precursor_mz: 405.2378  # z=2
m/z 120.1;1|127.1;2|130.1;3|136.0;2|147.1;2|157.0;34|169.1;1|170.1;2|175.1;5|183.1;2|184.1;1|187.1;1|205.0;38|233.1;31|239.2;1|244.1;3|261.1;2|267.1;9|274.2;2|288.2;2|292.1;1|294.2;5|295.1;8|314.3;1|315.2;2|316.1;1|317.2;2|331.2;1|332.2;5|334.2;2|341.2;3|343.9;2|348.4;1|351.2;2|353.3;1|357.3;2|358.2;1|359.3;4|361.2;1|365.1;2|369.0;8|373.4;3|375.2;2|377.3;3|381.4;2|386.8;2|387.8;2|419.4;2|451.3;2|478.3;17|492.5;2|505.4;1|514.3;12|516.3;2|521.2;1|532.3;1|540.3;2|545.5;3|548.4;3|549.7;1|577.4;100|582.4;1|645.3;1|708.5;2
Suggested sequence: TMVAIFK [almost certain]
Modified residues: none
Chemical formula: C38H64N8O9S
Calculated mass: 808.4517 Da
Matched intensity: 55%
Backbone bonds with an ion: 3 of 6
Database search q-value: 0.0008
Precursor neutral mass: 808.461 Da
Stretches of unproven order: T1-M2, A4-I5, F6-K7
Peak assignments: 130.1 y1-NH3; 205.0 a2; 233.1 b2; 294.2 y2; 332.2 b3; 375.2 a4; 478.3 y4; 516.3 b5; 577.4 y5

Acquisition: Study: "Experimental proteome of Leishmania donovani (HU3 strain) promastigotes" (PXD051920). Origin (species): Leishmania donovani. Recorded for this sample: strain: HU3; material: promastigote cells; time: mid-logarithmic growth phase; medium: RPMI with 10% fetal bovine serum and hemin. Proteins were digested with trypsin. Which instrument? LTQ Orbitrap Velos. Expect fragment mass errors of up to 0.5 m/z.